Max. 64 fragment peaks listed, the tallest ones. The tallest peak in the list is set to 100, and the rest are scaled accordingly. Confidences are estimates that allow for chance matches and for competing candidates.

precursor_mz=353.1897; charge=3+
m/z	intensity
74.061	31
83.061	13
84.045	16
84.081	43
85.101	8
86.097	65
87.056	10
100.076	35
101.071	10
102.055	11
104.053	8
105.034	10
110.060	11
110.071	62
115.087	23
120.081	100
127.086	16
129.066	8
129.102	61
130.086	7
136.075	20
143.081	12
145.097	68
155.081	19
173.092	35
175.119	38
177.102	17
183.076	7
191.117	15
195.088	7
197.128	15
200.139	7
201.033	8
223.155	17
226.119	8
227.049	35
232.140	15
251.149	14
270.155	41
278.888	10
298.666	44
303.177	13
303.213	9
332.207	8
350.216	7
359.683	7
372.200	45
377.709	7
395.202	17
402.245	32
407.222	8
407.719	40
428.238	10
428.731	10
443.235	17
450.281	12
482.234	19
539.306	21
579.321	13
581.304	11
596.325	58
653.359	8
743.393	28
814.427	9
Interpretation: ATAAFGHVQR (high, 99%)
Modified residues: none
Formula: C46H72N16O13
Bond coverage: 8 of 9
Neutral mass: 1056.547 Da
Stretches of unproven order: A1-T2
Fragment matches:
74.061	31	immonium T
83.061	13	?
84.045	16	immonium Q-NH3
84.081	43	?
85.101	8	?
86.097	65	?
87.056	10	?
100.076	35	?
101.071	10	immonium Q
102.055	11	?
104.053	8	?
105.034	10	?
110.060	11	?
110.071	62	immonium H
115.087	23	internal AA-CO
120.081	100	immonium F
127.086	16	?
129.066	8	?
129.102	61	?
130.086	7	?
136.075	20	?
143.081	12	internal AA
145.097	68	a2
155.081	19	b2-H2O
173.092	35	b2
175.119	38	y1
177.102	17	?
183.076	7	?
191.117	15	?
195.088	7	internal GH
197.128	15	?
200.139	7	?
201.033	8	?
223.155	17	?
226.119	8	b3-H2O
227.049	35	?
232.140	15	?
251.149	14	?
270.155	41	y4 2+
278.888	10	?
298.666	44	y5 2+
303.177	13	y2
303.213	9	?
332.207	8	?
350.216	7	?
359.683	7	?
372.200	45	y6 2+
377.709	7	?
395.202	17	?
402.245	32	y3
407.222	8	?
407.719	40	y7 2+
428.238	10	?
428.731	10	?
443.235	17	y8 2+
450.281	12	?
482.234	19	?
539.306	21	y4
579.321	13	?
581.304	11	?
596.325	58	y5
653.359	8	?
743.393	28	y6
814.427	9	y7

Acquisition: The study covers Homo sapiens and Mus musculus. Peptides were produced with trypsin as the protease. Acquisition was done on Q Exactive.